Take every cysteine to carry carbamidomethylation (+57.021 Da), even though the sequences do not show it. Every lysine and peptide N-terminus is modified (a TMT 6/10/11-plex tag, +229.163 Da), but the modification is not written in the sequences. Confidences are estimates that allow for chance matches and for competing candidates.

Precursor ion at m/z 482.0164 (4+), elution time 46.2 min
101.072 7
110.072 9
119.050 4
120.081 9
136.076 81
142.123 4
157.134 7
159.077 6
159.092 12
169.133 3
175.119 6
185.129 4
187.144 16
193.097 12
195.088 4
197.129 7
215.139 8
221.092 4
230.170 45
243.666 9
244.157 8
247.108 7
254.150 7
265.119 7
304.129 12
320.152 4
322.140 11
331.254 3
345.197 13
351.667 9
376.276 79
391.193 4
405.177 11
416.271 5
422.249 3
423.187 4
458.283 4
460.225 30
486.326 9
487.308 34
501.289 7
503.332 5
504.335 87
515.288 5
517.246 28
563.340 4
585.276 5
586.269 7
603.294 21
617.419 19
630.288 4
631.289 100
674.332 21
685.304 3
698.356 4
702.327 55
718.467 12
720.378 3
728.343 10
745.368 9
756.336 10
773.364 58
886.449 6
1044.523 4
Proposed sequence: DDGNAAITGYTIQK 99%
Precursor error: +3.0 ppm; Intensity explained: 84%; Cleavages seen: 12 of 13; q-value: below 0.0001; Protein: Myosin-binding protein C, slow-type (Mybpc1, A0A571BEN1); Species: Mus musculus; Observed mass: 1924.036 Da
Peak annotations: 376.276 = y1, 504.335 = y2, 617.419 = y3, 718.467 = y4, 345.197 = b1, 460.225 = b2, 517.246 = b3, 631.289 = b4, 702.327 = b5, 773.364 = b6, 886.449 = b7, 1044.523 = b9, 486.326 = y2-H2O, 487.308 = y2-NH3, 244.157 = y2-NH3^2, 685.304 = b5-NH3, 756.336 = b6-NH3, 603.294 = a4, 674.332 = a5, 745.368 = a6, 157.134 = internal AI-CO, 159.077 = internal TG, 185.129 = internal AI, 187.144 = internal IT-CO, 193.097 = internal GY-CO, 197.129 = internal IT-H2O, 215.139 = internal IT, 221.092 = internal GY, 247.108 = internal YT-H2O, 265.119 = internal YT, 304.129 = internal TGY-H2O, 322.140 = internal TGY, 423.187 = internal TGYT, 101.072 = Q immonium, 136.076 = Y immonium, 230.170 = intact tag

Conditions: The biological material was derived from Mus musculus. Sample conditions: material: skeletal muscle. Protein cleavage by trypsin. For these measurements the instrument was Q Exactive HF.